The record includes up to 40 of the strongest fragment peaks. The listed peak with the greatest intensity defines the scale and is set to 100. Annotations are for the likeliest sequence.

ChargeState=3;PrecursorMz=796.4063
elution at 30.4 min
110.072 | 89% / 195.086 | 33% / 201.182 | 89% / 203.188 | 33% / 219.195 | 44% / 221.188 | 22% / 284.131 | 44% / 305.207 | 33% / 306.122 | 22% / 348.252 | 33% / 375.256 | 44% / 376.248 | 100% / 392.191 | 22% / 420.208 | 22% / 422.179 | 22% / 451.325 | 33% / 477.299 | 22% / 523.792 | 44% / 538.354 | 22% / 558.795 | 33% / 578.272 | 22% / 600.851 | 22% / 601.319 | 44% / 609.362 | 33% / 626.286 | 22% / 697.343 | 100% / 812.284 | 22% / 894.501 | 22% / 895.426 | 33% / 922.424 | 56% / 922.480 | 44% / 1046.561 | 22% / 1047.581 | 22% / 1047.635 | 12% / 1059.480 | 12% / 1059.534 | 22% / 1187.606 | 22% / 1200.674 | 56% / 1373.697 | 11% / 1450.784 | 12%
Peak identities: 451.325 = y1+ +K[iTRAQ8plex], 538.354 = y2+ +S, 1046.561 = y8+, 523.792 = y8++, 1200.674 = y10+ +PG, 376.248 = b1+ +[iTRAQ8plex]-A, 477.299 = b2+ +T, 626.286 = b3+ +C[Methylthio], 697.343 = b4+ +A, 922.424 = b6+ +PQ, 348.252 = a1+, 195.086 = internal HG, 110.072 = imm H
Candidate: [iTRAQ8plex]-ATC[Methylthio]APQHGAPGPGPADASK[iTRAQ8plex]
Estimated probability: 99%
PTMs: an iTRAQ 8-plex tag on the N-terminus, methylthio (MMTS) blocking on C3 and an iTRAQ 8-plex tag on K19
Theoretical neutral mass: 2386.1983 Da
Mass error: -0.5 ppm
Explained intensity: 44%
Cleavages seen: 9 of 18
Neutral mass: 2386.197 Da
Residues whose order the peaks leave open: P5-Q6, H7-A9, P10-G11, P12-A17

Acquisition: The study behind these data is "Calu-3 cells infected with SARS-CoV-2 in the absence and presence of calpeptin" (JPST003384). Sample from Homo sapiens. Sample details: strain: Calu-3; material: cells. Protease for the digest: trypsin. Measurements were performed with TripleTOF 5600 as the instrument.